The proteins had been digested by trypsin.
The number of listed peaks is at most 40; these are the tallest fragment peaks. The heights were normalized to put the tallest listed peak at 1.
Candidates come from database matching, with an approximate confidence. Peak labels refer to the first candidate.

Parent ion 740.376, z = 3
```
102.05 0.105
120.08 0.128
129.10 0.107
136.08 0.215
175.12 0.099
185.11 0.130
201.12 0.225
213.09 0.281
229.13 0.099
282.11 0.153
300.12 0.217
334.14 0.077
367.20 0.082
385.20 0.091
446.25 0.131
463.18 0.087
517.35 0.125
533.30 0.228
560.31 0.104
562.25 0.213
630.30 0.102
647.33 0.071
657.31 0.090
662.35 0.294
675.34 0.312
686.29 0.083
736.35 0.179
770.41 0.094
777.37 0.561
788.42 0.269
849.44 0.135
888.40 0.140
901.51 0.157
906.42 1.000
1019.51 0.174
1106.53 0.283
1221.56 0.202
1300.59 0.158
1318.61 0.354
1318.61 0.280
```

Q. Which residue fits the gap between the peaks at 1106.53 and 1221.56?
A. Taking the difference yields 115.03, in agreement with aspartate (D), residue mass 115.03.

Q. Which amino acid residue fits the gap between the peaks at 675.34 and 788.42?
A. It works out to 113.08, which fits leucine or isoleucine (L/I) (residue mass 113.08).

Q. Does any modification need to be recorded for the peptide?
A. Yes (oxidation on M4).

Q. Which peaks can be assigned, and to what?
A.
175.12,y1
282.11,int PDS-H2O
300.12,int PDS
463.18,b4
533.30,y5
562.25,b5
662.35,y6
675.34,b6
770.41,b7-H2O
777.37,y7
788.42,b7
888.40,y8-H2O
901.51,b8
906.42,y8
1019.51,y9
1106.53,y10
1221.56,y11
1318.61,y12

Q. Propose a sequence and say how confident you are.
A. {"DLSM(+15.99)VILLPDSIEDESTGLR": "99%"}

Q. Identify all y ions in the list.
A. y1, y5, y6, y7, y8, y9, y10, y11 and y12.

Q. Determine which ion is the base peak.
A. Peak at m/z 906.42, assigned y8: the last 8 residues (EDESTGLR), charge 1+.

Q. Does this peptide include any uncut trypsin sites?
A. None present.